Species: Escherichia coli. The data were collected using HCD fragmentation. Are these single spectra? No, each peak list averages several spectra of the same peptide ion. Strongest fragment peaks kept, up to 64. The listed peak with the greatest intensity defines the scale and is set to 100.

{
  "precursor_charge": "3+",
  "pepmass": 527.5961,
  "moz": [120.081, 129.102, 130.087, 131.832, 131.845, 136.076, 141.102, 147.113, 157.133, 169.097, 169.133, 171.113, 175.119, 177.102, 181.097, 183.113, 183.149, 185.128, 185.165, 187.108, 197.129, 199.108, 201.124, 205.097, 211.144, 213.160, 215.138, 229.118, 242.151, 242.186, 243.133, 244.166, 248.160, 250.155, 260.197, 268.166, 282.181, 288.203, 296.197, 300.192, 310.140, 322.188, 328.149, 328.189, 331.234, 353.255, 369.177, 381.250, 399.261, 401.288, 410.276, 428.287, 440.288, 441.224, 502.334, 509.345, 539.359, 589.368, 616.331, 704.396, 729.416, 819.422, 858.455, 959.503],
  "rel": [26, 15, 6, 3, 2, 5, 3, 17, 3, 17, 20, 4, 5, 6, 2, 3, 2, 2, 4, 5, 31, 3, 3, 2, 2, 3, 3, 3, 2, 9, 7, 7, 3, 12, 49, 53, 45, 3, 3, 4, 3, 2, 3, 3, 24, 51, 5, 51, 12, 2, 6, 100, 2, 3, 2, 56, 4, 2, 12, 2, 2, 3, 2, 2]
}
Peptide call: MNQQLFDDSTLIR
Certainty: high
Calculated monoisotopic mass: 1579.7664 Da
Cleavages seen: 7 of 12
Fragment matches: 120.081 imm F; 175.119 y1; 288.203 y2; 819.422 y7; 589.368 y5; 502.334 y4; 704.396 y6; 401.288 y3